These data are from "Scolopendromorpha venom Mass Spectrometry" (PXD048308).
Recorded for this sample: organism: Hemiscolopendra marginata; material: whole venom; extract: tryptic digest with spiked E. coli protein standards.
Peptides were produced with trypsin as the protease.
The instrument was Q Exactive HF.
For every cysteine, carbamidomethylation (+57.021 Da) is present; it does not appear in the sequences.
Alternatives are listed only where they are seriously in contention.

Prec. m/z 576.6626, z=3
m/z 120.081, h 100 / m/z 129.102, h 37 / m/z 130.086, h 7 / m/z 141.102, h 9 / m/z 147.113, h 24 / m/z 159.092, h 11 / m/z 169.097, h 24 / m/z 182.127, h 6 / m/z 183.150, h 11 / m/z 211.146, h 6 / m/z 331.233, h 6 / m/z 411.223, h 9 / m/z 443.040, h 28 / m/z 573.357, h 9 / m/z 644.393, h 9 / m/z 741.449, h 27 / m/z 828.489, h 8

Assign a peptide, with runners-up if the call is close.
LPWKDLFSPAIELAK
Probability: 99%
Competing matches: n/a

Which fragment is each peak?
120.081 is imm F, 129.102 is y(1)-H2O, 741.449 is y(7), 147.113 is y(1), 169.097 is internal-PA, 159.092 is imm W, 183.150 is a(2), 573.357 is y(5), 141.102 is internal-PA-CO, 411.223 is internal-PAIE, 644.393 is y(6), 828.489 is y(8), 130.086 is y(1)-NH3, 331.233 is y(3), 211.146 is b(2)

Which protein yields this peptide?
Scol-GGT (A0A646QD69, Hemiscolopendra marginata), residues 151 to 165.

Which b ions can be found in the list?
b2.

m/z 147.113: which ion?
The ion y(1) gives the peak at m/z 147.113; it corresponds to the last residue (K), charge 1+.